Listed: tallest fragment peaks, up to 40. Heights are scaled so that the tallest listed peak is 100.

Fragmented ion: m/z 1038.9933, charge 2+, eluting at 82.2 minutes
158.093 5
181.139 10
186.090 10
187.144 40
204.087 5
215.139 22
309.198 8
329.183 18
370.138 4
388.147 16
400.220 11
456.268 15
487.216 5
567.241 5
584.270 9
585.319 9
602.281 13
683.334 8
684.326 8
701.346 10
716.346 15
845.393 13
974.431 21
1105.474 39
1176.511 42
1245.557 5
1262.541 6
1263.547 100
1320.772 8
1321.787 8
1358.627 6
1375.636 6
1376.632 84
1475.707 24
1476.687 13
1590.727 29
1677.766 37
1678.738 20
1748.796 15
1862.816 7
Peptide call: TLNASDVLSAMEEMEFQR[Label:13C(6)]
Confidence: 99%
Modifications: a heavy SILAC label on R18
Theoretical neutral mass: 2075.9599 Da
Intensity explained: 84%
Order not shown by the fragments: T1-L2, M14-E15
Annotated peaks: 181.14 y1, 309.20 y2, 456.27 y3, 716.35 y5, 845.39 y6, 974.43 y7, 1105.47 y8, 1176.51 y9, 1263.55 y10, 1376.63 y11, 1475.71 y12, 1590.73 y13, 1677.77 y14, 1748.80 y15, 215.14 b2, 329.18 b3, 400.22 b4, 602.28 b6, 701.35 b7, 1358.63 y11-H2O, 584.27 b6-H2O, 683.33 b7-H2O, 684.33 b7-NH3, 187.14 a2, 388.15 int NASD

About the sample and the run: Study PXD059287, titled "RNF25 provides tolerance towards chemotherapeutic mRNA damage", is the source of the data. This one is from Homo sapiens. Proteins were subjected to digestion with trypsin. Instrument and fragmentation method: Q Exactive Plus, HCD.